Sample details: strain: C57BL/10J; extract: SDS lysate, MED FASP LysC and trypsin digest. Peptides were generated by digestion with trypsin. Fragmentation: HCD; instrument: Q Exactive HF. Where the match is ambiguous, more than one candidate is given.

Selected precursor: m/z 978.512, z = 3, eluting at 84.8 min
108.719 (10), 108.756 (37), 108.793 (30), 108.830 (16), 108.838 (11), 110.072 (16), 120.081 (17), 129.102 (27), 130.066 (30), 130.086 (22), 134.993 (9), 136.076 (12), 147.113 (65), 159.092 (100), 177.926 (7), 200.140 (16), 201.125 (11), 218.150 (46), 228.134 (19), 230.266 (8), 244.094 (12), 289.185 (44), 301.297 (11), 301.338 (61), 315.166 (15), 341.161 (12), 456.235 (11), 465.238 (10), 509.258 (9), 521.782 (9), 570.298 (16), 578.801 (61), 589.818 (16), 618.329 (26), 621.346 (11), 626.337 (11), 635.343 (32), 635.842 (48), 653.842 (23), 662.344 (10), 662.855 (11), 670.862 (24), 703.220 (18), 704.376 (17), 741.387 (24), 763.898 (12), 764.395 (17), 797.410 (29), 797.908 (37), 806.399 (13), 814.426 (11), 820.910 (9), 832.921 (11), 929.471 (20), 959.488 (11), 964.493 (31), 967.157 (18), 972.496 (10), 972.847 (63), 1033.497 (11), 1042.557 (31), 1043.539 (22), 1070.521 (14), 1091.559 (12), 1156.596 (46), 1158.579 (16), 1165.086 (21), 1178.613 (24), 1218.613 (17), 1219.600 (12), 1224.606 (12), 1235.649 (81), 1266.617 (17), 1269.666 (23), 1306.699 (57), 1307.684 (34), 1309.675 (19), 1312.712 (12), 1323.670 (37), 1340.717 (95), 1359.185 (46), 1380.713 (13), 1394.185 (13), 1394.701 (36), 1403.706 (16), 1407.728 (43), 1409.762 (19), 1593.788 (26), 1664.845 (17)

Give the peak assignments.
- y1, 147.113
- y2, 218.150
- y3, 289.185
- y11, 1178.613
- y11++, 589.818
- y12, 1235.649
- y12++, 618.329
- y13, 1306.699
- y13++, 653.842
- y14, 1407.728
- y14++, 704.376
- y15, 1593.788
- y15++, 797.410
- y16, 1664.845
- y16++, 832.921
- b6, 741.387
- b8, 929.471
- b8++, 465.238
- b9, 1042.557
- b9++, 521.782
- b10, 1156.596
- b10++, 578.801
- b11, 1269.666
- b11++, 635.343
- b12, 1340.717
- b12++, 670.862
- b13++, 763.898
- b14++, 814.426
- b23++, 1266.617
- y1-H2O, 129.102
- y1-NH3, 130.086
- y2-H2O, 200.140
- y2-NH3, 201.125
- y12-NH3, 1218.613
- b8-H2O++, 456.235
- b10-NH3++, 570.298
- b11-H2O++, 626.337
- b12-NH3, 1323.670
- b12-NH3++, 662.344
- a3, 315.166
- p-H2O+++, 972.496
- p-NH3+++, 972.847
- int IN, 228.134
- int NE, 244.094
- immonium F, 120.081
- immonium W, 159.092
- b11++ isotope, 635.842
- b13++ isotope, 764.395
- y15++ isotope, 797.908

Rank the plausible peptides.
VNERIETSINLAWTAGSNNTRFGIAAK
Match probability: 99%

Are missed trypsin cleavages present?
Total missed: 2 (after R4 and R21).

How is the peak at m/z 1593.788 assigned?
mz=1593.788; ion=y15; description=the last 15 residues (WTAGSNNTRFGIAAK), charge 1+

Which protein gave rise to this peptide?
Non-selective voltage-gated ion channel VDAC3 (Vdac3, Q60931), residues 198 to 224.